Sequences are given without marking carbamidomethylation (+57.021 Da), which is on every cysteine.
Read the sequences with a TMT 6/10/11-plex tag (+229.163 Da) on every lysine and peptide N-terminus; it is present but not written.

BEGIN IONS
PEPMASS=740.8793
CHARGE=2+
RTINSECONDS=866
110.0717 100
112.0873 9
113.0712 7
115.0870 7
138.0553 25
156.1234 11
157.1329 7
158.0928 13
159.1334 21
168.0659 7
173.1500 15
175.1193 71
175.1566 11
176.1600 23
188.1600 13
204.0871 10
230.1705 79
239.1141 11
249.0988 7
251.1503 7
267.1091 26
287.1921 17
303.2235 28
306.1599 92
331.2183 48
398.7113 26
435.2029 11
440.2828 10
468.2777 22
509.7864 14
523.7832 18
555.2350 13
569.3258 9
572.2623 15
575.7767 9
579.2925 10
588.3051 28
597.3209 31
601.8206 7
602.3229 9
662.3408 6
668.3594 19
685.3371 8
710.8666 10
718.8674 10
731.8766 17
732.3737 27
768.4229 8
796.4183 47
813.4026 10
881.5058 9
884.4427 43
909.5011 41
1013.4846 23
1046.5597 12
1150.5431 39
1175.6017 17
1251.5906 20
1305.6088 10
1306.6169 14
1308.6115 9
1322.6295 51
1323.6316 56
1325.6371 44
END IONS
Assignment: THEAQIHEMR (prob. 0.99)
Modified residues: only the fixed ones | Molecular formula: C59[13C]4H102N19[15N]O19S | Calculated monoisotopic mass: 1479.7455 Da | Intensity explained: 69% | Bonds covered: 9 of 9 | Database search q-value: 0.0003 | From protein: Myosin, heavy chain 11a, smooth muscle (MYH11, A0A669CGZ8) | Protein positions: 1196-1205 | Observed mass: 1479.744 Da
Peak assignments: 110.0717 immonium H, 112.0873 immonium R-NH3, 158.0928 y1-NH3, 175.1193 y1, 230.1705 whole tag, 239.1141 internal HE-CO, 249.0988 internal HE-H2O, 251.1503 internal IH, 267.1091 internal HE, 303.2235 a1, 306.1599 y2, 331.2183 b1, 398.7113 b5^2, 435.2029 y3, 440.2828 a2, 468.2777 b2, 523.7832 b7^2, 555.2350 y4-NH3, 569.3258 a3, 572.2623 y4, 575.7767 y9^2, 588.3051 b8^2, 597.3209 b3, 668.3594 b4, 731.8766 prec-H2O^2, 732.3737 prec-NH3^2, 768.4229 a5, 796.4183 b5, 813.4026 y6, 881.5058 a6, 884.4427 y7, 909.5011 b6, 1013.4846 y8, 1046.5597 b7, 1150.5431 y9, 1175.6017 b8

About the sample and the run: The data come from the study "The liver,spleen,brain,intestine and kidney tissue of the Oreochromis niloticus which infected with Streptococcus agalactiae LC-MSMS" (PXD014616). Sample origin: Oreochromis niloticus niloticus. Sample conditions: fraction: 5. Enzyme: trypsin. The measurements used Q Exactive as the mass spectrometer and HCD for fragmentation.